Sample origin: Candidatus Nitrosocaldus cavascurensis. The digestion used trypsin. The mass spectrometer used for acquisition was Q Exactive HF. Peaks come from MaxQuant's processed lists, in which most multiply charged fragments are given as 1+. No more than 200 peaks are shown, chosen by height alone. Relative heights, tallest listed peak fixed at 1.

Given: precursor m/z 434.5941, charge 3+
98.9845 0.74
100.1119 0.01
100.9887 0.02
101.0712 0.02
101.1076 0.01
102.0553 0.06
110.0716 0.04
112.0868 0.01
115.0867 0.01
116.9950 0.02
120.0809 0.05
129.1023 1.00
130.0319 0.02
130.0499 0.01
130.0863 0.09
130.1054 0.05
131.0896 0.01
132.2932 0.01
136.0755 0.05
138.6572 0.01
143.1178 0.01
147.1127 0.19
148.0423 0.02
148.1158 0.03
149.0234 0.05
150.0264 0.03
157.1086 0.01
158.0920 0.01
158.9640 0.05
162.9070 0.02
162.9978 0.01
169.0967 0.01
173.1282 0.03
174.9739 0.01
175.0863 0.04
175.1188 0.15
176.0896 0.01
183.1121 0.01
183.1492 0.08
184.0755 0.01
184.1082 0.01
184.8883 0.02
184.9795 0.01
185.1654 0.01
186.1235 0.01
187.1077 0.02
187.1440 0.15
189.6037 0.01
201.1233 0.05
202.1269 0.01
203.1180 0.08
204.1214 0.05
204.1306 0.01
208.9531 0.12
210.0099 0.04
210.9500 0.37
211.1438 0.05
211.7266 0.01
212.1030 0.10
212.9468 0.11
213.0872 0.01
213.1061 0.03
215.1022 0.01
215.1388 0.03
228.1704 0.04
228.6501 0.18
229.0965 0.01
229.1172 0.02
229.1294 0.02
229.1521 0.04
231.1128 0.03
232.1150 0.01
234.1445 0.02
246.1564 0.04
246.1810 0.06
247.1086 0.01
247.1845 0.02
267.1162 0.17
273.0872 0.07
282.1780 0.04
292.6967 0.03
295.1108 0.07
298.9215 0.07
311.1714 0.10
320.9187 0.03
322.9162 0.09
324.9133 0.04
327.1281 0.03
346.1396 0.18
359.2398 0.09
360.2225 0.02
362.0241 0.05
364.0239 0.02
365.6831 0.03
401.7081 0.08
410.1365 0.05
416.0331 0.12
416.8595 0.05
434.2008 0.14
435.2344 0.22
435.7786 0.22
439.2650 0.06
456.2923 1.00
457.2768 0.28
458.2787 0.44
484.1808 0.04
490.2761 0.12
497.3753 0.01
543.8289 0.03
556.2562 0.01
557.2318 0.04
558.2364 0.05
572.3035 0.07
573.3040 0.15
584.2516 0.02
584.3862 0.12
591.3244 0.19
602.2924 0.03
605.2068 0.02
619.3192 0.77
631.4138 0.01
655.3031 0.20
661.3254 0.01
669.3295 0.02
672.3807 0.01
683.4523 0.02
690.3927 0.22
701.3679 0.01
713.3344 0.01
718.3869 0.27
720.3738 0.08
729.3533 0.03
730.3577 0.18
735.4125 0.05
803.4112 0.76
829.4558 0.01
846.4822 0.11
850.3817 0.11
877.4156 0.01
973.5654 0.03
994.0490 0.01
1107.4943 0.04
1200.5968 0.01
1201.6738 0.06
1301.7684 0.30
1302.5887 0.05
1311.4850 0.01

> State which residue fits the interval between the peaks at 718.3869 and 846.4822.
A gap of 128.0953 fits lysine (K), residue mass 128.0950.

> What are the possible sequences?
* RIGYEVKPIAR | 0.99

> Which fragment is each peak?
101.1076 imm(K)
102.0553 imm(E)
112.0868 imm(R-17)
136.0755 imm(Y)
157.1086 y1-18
158.0920 y1-17
175.1188 y1
228.6501 y4(2+)
229.1294 y2-17
246.1564 y2
292.6967 y5(2+)
359.2398 y3
439.2650 y4-17
456.2923 y4
490.2761 b4
584.3862 y5
591.3244 a5
602.2924 b5-17
619.3192 b5
683.4523 y6
690.3927 a6
701.3679 b6-17
718.3869 b6
829.4558 b7-17
846.4822 b7
1301.7684 p